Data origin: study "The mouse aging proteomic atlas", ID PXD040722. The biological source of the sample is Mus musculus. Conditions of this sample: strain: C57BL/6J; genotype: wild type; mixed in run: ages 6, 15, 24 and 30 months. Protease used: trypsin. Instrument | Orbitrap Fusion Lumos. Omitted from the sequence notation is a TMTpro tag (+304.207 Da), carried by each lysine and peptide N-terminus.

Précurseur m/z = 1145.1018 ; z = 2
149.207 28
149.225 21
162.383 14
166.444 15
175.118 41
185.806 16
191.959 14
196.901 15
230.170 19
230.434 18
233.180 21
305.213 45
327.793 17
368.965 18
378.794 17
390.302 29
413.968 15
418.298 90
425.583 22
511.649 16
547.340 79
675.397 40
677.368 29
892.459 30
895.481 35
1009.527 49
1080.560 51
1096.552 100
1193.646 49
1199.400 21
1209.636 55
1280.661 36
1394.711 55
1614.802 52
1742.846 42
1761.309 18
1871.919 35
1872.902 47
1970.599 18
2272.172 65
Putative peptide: LQ[Deamidated]QGYNAIGFSQGGQFLR
Confidence in the match: 0.99
Modified residues: deamidation on Q2
Chemical formula: C97[13C]7H158N26[15N]2O30
Error: +0.7 ppm
Backbone bonds with an ion: 10 of 17
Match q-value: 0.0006
Protein match: Palmitoyl-protein thioesterase 1 (Ppt1, O88531)
Protein positions: 105-122
Species: Mus musculus
Observed mass: 2288.189 Da
Residues whose order the peaks leave open: G4-Y5, G9-F10, S11-Q12, G13-L17
Annotation: y1 (175.118), cleaved tag (305.213), a1 (390.302), b1 (418.298), b2 (547.340), b3 (675.397), y6 (677.368), y8 (892.459), b5 (895.481), b6 (1009.527), b7 (1080.560), y10 (1096.552), b8 (1193.646), y11 (1209.636), y12 (1280.661), y13 (1394.711), y15 (1614.802), y16 (1742.846), y17 (1871.919)